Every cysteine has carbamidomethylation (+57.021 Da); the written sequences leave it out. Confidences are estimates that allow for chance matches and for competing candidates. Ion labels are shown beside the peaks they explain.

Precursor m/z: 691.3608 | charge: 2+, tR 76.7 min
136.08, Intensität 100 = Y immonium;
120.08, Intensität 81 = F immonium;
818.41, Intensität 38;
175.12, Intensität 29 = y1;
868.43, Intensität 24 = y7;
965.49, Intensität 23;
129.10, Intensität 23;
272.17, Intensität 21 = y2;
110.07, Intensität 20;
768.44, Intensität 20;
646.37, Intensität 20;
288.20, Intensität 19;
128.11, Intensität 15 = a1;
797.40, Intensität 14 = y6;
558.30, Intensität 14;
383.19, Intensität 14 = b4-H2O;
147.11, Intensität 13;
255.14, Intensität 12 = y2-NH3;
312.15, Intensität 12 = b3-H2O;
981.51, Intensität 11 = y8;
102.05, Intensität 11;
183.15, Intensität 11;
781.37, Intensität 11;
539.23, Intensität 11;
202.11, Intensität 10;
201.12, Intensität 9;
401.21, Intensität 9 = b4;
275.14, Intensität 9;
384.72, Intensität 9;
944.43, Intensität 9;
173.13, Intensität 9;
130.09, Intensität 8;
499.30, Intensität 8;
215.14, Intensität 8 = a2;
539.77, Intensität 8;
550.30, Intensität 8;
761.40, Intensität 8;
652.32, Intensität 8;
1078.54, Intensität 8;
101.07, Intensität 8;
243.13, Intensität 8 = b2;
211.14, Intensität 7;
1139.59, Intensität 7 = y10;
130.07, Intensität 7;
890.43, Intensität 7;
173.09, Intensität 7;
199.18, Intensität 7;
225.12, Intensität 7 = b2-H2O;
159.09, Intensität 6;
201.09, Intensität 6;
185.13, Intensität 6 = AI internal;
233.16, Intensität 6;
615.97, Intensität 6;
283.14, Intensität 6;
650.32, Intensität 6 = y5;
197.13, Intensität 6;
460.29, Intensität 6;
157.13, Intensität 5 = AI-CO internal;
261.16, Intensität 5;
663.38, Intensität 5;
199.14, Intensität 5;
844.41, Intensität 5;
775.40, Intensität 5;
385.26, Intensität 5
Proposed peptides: {"[+42.0106]-LSSAIAFTYNPR": "fairly confident, 85%"}
Elemental formula: C63H96N16O19 | Monoisotopic mass: 1380.7038 Da | Error: +2.4 ppm | Bond coverage: 7 of 11 | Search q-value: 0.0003

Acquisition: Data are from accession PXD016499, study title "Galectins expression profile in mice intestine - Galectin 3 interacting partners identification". Derived from Mus musculus. Experimental condition: strain: C57BL/6; material: jejunum enterocytes. Digestion enzyme: trypsin. Spectra were acquired by HCD fragmentation.